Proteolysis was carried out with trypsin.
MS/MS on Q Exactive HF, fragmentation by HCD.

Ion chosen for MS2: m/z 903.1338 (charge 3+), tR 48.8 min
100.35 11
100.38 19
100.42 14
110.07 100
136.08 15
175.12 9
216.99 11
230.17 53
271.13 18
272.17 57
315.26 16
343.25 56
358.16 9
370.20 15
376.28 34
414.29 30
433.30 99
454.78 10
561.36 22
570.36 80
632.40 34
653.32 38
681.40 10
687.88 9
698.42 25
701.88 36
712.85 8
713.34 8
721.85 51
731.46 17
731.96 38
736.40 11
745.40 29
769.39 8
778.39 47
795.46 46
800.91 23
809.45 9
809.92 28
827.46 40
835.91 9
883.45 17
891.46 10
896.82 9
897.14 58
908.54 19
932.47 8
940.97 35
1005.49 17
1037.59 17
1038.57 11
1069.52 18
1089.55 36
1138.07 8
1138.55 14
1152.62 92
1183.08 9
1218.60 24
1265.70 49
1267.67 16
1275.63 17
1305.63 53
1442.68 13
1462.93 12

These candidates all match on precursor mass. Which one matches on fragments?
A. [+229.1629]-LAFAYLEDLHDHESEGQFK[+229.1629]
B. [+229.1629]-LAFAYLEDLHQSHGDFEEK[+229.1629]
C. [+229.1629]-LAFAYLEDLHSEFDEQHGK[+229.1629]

C; [+229.1629]-LAFAYLEDLHSEFDEQHGK[+229.1629].

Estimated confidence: very strong
Annotated peaks:
- 376.28: y1 +K[+229.1629]
- 433.30: y2 +G
- 570.36: y3 +H
- 698.42: y4 +Q
- 827.46: y5 +E
- 1089.55: y7 +FD
- 1218.60: y8 +E
- 1305.63: y9 +S
- 653.32: y9++
- 1442.68: y10 +H
- 721.85: y10++
- 778.39: y11++ +L
- 835.91: y12++ +D
- 1183.08: y18++
- 343.25: b1 +[+229.1629]-L
- 414.29: b2 +A
- 561.36: b3 +F
- 632.40: b4 +A
- 795.46: b5 +Y
- 908.54: b6 +L
- 1037.59: b7 +E
- 1152.62: b8 +D
- 1265.70: b9 +L
- 701.88: b10++ +H
- 745.40: b11++ +S
- 809.92: b12++ +E
- 883.45: b13++ +F
- 940.97: b14++ +D
- 1005.49: b15++ +E
- 1069.52: b16++ +Q
- 681.40: y4-NH3
- 809.45: y5-H2O
- 712.85: y10-H2O++
- 713.34: y10-NH3++
- 769.39: y11-H2O++
- 1138.55: y17-H2O++
- 736.40: b11-H2O++
- 800.91: b12-H2O++
- 315.26: a1
- 897.14: prec-H2O+++
- 358.16: int LED
- 110.07: imm. H
- 136.08: imm. Y
- 230.17: tag ion